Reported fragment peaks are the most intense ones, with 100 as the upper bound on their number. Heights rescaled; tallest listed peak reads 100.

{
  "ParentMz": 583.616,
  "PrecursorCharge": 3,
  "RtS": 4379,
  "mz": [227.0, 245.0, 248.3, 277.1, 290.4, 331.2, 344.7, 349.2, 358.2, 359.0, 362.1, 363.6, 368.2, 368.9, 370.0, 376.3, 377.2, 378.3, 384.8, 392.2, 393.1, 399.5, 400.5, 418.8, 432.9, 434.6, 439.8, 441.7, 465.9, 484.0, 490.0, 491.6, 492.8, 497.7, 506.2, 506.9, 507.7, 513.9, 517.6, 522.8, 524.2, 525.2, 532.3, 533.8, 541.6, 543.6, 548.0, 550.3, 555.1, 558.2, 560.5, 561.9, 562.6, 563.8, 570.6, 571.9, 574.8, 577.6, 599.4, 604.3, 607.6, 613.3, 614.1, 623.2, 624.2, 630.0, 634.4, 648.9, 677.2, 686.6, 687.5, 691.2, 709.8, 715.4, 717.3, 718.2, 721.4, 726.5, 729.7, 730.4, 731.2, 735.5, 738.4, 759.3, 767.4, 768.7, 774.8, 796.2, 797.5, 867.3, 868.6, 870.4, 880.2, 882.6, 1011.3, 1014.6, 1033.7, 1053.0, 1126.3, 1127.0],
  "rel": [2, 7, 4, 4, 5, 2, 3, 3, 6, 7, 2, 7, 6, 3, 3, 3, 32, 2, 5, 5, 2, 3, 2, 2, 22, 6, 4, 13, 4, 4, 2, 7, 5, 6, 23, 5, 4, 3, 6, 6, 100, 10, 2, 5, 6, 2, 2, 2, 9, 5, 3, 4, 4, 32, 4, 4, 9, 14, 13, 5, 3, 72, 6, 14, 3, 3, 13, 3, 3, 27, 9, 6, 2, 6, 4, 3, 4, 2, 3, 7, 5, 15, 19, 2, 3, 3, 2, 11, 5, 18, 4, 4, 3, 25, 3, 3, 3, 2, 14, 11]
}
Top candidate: (+229.16)-FQETFEDVFSDR
Confidence: 99%
Explained intensity: 54% | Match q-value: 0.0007 | Measured neutral mass: 1747.826 Da | Order not shown by the fragments: F1-E3, F9-R12
Assigned peaks:
ion	m/z
y4+	524.2
y6+	738.4
y7+	867.3
b3+	634.4
b4+	735.5
b5+	882.6
b5++	441.7
b7+	1126.3
b7++	563.8
b8++	613.3
y3+ or b1+	377.2
b6++ or y4-H2O+	506.2
y5+ or y10++	623.2
y11++ or b9++	686.6
precursor-H2O+++	577.6
y4+ iso1	525.2

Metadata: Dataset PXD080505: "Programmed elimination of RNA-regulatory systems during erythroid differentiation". Species listed for the study: Homo sapiens and Mus musculus. Recorded for this sample: material: sorted blood reticulocytes; method: TMT multiplexed, SPS-MS3 with FAIMS; fraction: BPRP fraction 02. Proteolysis was carried out with trypsin. The peptide ions were fragmented by CID. Fragment m/z values are accurate only to about 0.5.